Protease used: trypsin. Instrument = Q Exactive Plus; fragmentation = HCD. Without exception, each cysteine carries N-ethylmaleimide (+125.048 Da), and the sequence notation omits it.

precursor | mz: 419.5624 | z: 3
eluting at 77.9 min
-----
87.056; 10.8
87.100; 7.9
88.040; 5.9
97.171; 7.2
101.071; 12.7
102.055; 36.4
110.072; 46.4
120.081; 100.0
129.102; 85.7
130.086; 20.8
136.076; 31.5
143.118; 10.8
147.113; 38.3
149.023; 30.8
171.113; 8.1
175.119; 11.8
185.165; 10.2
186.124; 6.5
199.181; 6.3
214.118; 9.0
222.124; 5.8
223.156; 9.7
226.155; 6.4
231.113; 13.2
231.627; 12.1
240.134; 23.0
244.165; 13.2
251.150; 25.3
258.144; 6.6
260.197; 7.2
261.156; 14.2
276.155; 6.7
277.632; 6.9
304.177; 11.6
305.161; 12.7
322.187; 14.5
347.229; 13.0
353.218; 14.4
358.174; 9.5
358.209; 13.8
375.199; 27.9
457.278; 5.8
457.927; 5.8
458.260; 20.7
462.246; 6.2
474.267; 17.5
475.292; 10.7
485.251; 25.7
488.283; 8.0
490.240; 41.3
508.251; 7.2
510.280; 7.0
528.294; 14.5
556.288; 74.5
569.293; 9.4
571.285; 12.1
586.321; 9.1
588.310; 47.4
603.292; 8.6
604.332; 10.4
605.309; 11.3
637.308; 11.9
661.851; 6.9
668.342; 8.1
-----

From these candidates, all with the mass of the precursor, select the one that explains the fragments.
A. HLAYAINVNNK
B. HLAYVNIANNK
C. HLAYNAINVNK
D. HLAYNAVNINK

A, sequence HLAYAINVNNK. Matched ions (b and y): 9 for A, 6 for B, 6 for C and 6 for D.

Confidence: very strong
Marked peaks: 87.06 (N immonium); 110.07 (H immonium); 129.10 (y1-H2O); 130.09 (y1-NH3); 136.08 (Y immonium); 147.11 (y1); 223.16 (a2); 251.15 (b2); 261.16 (y2); 304.18 (b3-H2O); 322.19 (b3); 358.17 (y3-NH3); 375.20 (y3); 474.27 (y4); 485.25 (b4); 528.29 (a5); 556.29 (b5); 571.29 (y5-NH3); 588.31 (y5)